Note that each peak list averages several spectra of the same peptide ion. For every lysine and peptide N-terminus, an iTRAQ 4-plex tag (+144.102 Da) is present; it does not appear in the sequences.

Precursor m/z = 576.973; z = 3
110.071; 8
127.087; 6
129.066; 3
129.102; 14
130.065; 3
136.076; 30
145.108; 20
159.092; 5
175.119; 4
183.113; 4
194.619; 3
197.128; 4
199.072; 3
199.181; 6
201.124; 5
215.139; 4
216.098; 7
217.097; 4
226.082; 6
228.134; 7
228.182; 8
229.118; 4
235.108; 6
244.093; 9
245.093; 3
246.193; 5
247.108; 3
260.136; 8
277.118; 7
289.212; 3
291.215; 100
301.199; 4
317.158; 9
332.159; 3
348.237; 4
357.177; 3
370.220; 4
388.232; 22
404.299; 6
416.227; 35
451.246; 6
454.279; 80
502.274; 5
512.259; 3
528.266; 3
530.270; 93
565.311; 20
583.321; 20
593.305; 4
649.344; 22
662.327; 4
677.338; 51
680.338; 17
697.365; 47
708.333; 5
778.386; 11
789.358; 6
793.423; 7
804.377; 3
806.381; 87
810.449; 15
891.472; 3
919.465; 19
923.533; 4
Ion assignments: 291.22 [y1] | 454.28 [y2] | 583.32 [y3] | 697.37 [y4] | 810.45 [y5] | 923.53 [y6] | 260.14 [b1] | 317.16 [b2] | 416.23 [b3] | 530.27 [b4] | 677.34 [b5] | 806.38 [b6] | 919.47 [b7] | 565.31 [y3-H2O] | 680.34 [y4-NH3] | 793.42 [y5-NH3] | 512.26 [b4-H2O] | 789.36 [b6-NH3] | 388.23 [a3] | 502.27 [a4] | 649.34 [a5] | 778.39 [a6] | 891.47 [a7] | 216.10 [int(NE-CO)] | 226.08 [int(NE-H2O)] | 228.13 [int(IN)] | 244.09 [int(NE)] | 277.12 [int(FE)] | 357.18 [int(INE)] | 136.08 [imm(Y)] | 145.11 [intact tag] | 245.09 [int(NE) M+1]
Interpretation: DGVNFEIINEYK
Chance of being right: 0.99
Close rivals: none found
Modifications: only the fixed ones | Molecular formula: C73[13C]6H121N17[15N]2O24 | Calculated mass: 1727.8974 Da | Backbone bonds with an ion: 11 of 11 | Order not fixed by the main ion series: none

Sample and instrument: The sample comes from Plasmodium falciparum. Fragmentation | HCD.